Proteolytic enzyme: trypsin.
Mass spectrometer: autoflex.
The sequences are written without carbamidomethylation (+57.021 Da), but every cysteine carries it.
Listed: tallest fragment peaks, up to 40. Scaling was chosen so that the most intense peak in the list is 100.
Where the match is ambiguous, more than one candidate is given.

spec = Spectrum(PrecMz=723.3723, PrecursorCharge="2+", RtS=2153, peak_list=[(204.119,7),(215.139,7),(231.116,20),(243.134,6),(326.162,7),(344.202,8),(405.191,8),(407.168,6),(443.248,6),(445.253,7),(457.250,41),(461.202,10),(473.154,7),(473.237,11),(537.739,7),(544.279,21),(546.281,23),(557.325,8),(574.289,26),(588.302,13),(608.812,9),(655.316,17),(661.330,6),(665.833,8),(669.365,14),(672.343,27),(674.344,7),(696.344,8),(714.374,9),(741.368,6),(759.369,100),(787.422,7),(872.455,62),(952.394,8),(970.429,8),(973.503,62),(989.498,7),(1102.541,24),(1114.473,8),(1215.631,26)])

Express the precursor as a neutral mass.
1444.730 Da, from (m/z − 1.00728) × 2.

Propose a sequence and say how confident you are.
1. VMLETLSQSPQGR	0.99

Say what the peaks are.
y7+ at 759.369, y8+ at 872.455, y9+ at 973.503, y4+ at 457.250, y6+ at 672.343, y11+ at 1215.631, b5+ at 574.289, y10+ at 1102.541, y5+ at 544.279, b2+ at 231.116, y6-NH3+ at 655.316, b6-H2O+ at 669.365, b4+ at 473.237, precursor-H2O++ at 714.374, b3+ at 344.202, internal TL at 215.139, b9+ at 989.498, y7-H2O+ at 741.368, internal LE at 243.134